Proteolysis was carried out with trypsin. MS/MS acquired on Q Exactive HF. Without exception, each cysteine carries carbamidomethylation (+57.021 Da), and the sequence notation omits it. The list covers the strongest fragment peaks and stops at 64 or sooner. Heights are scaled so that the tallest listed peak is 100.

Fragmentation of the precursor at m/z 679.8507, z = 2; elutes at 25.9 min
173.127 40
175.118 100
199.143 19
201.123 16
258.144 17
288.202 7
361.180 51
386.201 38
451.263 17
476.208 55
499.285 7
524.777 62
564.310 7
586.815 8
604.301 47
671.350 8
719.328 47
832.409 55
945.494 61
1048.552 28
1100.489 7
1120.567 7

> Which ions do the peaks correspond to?
| m/z | ion |
|---|---|
| 175.118 | y1 |
| 361.180 | y3 |
| 476.208 | y4 |
| 604.301 | y5 |
| 719.328 | y6 |
| 832.409 | y7 |
| 945.494 | y8 |
| 586.815 | y11++ |

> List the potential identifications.
GEGGILLN(deam)KDGER
Match confidence: 99%
Other possibilities: none found